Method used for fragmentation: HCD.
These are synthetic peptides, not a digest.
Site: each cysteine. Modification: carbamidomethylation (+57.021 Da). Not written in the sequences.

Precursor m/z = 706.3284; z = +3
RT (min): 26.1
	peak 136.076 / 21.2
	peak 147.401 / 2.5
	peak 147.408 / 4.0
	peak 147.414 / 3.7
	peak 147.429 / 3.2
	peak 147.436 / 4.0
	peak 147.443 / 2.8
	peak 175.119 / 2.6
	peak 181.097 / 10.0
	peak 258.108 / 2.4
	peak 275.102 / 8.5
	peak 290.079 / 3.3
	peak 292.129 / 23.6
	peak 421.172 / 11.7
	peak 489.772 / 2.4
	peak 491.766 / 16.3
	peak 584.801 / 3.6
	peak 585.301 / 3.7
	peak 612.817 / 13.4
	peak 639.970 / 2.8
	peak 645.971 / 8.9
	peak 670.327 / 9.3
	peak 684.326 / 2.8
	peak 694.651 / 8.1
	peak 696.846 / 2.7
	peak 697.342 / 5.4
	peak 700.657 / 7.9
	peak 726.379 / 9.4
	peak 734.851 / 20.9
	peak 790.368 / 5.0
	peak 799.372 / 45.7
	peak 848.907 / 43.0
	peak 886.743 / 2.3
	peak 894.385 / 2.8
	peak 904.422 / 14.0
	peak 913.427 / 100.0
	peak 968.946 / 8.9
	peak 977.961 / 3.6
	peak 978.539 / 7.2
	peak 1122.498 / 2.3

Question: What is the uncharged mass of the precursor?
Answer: M = (m/z − 1.00728) × 3 = 2115.963 Da.

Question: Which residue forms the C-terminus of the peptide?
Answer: The residue is arginine (R).

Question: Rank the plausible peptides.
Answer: YQEVEEDQNPPCPRLSR
Estimated confidence: 99%
Not ruled out: none in contention

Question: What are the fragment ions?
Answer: 175.119 -> y1 +R | 491.766 -> y8²⁺ | 612.817 -> y10²⁺ +QN | 670.327 -> y11²⁺ +D | 734.851 -> y12²⁺ +E | 799.372 -> y13²⁺ +E | 848.907 -> y14²⁺ +V | 913.427 -> y15²⁺ +E | 292.129 -> b2 +YQ | 421.172 -> b3 +E | 790.368 -> y13-H2O²⁺ | 904.422 -> y15-H2O²⁺ | 968.946 -> y16-NH3²⁺ | 275.102 -> b2-NH3 | 700.657 -> precursor-NH3³⁺ | 258.108 -> QE internal | 136.076 -> imm(Y)

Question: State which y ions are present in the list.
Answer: y1, y8, y10, y11, y12, y13, y14 and y15.

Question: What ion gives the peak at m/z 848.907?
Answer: mz=848.907; ion=y14²⁺; description=the last 14 residues (VEEDQNPPCPRLSR), charge 2+

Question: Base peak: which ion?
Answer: The annotation at m/z 913.427 is y15²⁺, which stands for the last 15 residues (EVEEDQNPPCPRLSR), charge 2+.

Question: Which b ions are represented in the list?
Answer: b2 and b3.